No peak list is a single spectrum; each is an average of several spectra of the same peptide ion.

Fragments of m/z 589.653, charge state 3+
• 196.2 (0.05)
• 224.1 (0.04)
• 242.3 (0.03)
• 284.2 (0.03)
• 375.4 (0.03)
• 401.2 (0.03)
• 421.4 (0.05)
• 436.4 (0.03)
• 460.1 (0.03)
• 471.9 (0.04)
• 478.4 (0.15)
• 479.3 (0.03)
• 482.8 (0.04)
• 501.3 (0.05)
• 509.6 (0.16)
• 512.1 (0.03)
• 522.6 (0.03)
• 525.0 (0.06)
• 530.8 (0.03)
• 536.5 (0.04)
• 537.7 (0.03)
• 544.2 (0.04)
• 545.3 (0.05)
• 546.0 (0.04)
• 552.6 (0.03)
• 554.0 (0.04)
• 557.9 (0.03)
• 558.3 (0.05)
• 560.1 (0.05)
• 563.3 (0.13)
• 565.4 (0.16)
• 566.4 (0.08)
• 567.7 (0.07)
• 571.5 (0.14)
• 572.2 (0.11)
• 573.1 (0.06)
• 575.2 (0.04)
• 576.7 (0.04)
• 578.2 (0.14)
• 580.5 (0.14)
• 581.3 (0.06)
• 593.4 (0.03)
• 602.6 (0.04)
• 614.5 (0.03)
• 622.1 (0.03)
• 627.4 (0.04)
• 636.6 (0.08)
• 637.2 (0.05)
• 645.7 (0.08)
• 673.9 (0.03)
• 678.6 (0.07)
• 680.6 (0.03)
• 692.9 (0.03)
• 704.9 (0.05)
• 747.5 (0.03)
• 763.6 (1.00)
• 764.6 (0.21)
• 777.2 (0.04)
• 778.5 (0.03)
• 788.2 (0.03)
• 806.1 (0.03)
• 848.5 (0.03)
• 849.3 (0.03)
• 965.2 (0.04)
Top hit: QIPGEKTTYAISGFVR [99%]
Formula: C80H127N21O24
Monoisotopic mass: 1765.9363 Da
Explained intensity: 40%
Cleavages seen: 6 of 15
Source protein: Small ribosomal subunit protein eS21 (rps21, P05764)
Location: 45-60
Protein's organism: Schizosaccharomyces pombe
Order not fixed by the main ion series: Q1-I2, P3-K6, T7-I11, V15-R16
Peak assignments: 763.6: y14^2, 565.4: y5, 509.6: y14^3 or b9^2, 478.4: y4, 636.6: b12-H2O^2, 566.4: y5 iso1, 421.4: y3, 557.9: y10^2, 242.3: b2, 479.3: y4 iso1, 747.5: b14^2

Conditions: Organism of origin: Schizosaccharomyces pombe. Ion dissociation was performed by CID. Expect fragment mass errors of up to 0.5 m/z.